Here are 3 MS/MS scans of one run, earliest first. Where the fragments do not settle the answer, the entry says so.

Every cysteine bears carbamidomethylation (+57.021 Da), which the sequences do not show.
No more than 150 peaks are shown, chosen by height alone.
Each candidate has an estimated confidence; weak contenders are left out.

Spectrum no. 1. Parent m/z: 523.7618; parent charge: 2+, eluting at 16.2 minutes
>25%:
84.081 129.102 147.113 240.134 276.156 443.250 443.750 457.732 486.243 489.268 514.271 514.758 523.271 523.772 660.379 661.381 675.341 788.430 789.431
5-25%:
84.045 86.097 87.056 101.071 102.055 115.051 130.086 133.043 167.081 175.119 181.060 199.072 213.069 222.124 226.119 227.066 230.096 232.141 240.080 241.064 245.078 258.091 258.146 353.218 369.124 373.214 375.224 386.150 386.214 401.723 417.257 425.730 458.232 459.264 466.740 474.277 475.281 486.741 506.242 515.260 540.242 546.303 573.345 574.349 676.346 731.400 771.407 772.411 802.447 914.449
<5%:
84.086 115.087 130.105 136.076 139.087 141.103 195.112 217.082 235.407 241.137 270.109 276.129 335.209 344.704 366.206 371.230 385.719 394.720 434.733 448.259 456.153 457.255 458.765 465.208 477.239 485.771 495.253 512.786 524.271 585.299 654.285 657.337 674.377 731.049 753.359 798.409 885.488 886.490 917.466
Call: EDAK(gg)NVEK
P(correct): 90%
Runners-up: none in contention
Assigned peaks:
y1-H2O 129.102
immonium K-NH3 84.081
precursor-H2O^2 514.758
y1 147.113
y4 489.268
y2 276.156
y2-H2O 258.146
y1-NH3 130.086
immonium E-H2O 84.045
a1 102.055
y5 731.400
immonium N 87.056
y6^2 401.723
b2-H2O 227.066
y6 802.447
b2 245.078
y3 375.224
precursor-H2O^2 isotope 515.260
b4-H2O 540.242
y7 917.466
a2 217.082
y5^2 366.206
b6-H2O 753.359
y1-H2O isotope 130.105
b5-H2O 654.285
internal K(gg)NVE 585.299

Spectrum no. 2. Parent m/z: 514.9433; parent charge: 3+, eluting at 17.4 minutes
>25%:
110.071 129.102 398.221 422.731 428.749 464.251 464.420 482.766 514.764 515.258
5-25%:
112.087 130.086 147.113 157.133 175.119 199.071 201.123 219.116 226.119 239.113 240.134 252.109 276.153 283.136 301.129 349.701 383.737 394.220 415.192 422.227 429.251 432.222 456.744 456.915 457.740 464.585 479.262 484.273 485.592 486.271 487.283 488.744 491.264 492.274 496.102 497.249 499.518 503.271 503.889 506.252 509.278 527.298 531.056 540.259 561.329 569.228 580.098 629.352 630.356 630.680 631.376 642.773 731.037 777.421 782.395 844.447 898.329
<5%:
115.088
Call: no peptide assigned

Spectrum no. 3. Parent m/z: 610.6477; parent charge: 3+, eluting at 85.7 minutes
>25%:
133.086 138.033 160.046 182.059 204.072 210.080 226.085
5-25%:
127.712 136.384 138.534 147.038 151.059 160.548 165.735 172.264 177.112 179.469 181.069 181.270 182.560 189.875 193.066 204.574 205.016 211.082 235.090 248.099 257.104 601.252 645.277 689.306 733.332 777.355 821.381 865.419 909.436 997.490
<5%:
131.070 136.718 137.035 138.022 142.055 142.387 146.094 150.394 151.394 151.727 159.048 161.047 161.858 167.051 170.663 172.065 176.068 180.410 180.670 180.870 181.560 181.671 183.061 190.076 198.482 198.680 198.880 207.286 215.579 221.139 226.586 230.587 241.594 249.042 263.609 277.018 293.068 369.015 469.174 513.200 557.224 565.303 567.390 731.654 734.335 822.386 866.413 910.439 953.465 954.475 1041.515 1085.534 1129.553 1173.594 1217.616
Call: no confident match

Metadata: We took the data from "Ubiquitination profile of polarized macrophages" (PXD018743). The biological material was derived from Mus musculus. Recorded for this sample: material: macrophages; treatment: vehicle (PBS); extract: K-ε-GG ubiquitin remnant peptide enrichment. Digestion of the proteins employed trypsin. Acquired on Q Exactive with HCD.